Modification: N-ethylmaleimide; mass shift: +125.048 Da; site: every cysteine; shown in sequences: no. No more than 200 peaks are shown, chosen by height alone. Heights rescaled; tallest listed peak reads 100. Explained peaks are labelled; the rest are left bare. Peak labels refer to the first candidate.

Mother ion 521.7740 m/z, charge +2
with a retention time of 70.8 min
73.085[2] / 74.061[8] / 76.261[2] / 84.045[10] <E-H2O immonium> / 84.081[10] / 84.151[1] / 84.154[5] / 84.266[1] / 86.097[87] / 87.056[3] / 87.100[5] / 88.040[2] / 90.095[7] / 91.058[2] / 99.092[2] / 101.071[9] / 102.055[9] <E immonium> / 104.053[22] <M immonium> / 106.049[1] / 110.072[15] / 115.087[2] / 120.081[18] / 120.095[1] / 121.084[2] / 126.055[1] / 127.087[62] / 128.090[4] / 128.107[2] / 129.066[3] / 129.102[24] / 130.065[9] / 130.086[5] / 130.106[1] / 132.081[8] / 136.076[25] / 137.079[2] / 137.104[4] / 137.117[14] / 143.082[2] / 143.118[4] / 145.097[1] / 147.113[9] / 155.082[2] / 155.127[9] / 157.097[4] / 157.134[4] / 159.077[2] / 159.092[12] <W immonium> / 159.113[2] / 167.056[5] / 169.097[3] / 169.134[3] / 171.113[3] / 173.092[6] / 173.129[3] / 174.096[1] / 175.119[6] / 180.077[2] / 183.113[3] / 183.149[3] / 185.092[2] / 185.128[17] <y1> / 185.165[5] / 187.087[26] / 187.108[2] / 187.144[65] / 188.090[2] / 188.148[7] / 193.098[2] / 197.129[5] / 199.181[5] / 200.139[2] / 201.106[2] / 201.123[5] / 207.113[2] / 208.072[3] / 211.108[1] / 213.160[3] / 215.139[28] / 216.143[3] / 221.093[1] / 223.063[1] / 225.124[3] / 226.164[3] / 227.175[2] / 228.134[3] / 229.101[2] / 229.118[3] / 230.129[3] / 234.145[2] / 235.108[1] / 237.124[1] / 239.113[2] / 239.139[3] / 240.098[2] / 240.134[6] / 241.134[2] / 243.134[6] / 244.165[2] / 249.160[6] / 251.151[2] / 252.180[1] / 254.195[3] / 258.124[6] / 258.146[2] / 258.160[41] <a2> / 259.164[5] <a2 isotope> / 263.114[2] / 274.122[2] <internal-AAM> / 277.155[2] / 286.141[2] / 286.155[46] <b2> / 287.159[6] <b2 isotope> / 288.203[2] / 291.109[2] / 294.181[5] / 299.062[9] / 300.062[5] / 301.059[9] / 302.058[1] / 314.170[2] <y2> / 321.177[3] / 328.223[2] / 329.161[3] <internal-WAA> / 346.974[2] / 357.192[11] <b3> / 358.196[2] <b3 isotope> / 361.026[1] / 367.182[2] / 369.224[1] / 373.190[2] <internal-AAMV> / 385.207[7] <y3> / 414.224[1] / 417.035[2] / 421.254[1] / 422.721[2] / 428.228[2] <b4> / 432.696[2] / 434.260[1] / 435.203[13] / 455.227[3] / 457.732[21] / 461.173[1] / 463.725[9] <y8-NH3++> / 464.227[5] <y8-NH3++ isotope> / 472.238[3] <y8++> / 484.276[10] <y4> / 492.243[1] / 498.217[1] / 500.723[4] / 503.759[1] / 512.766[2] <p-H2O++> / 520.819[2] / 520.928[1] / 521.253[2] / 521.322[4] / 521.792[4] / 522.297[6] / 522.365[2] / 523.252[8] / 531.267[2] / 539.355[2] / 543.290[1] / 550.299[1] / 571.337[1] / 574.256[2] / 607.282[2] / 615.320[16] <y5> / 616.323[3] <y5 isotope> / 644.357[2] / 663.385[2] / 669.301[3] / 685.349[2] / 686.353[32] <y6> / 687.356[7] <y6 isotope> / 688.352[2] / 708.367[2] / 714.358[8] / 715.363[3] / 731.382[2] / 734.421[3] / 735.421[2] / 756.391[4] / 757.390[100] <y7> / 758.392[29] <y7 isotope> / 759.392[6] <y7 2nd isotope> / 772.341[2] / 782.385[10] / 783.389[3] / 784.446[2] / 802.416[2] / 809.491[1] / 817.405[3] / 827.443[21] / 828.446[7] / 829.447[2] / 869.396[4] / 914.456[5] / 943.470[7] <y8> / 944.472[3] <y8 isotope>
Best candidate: VWAAMVAER(+10.01) (confident, 99%)
Modified residues: a heavy SILAC label on R9
Theoretical neutral mass: 1041.5305 Da
Error: +2.8 ppm
Source protein: LD02979p (RanBP3, Q9VCI7)
Protein positions: 304-312

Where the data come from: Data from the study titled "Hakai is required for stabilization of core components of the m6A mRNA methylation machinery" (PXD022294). The biological source of the sample is Drosophila melanogaster. The study asks how the E3 ubiquitin ligase Hakai contributes to the m6A mRNA methyltransferase complex in Drosophila S2R+ cells. Proteome analyses compared Hakai-depleted cells with lacZ dsRNA control cells using SILAC forward and reverse label swaps, and label-free proteomes were acquired for control knockdowns. Sample conditions: strain: S2R+; material: cells; silac mix: Hakai knockdown (heavy) vs lacZ control knockdown (light), forward. enzyme=trypsin. Instrument and fragmentation method: Q Exactive Plus, HCD.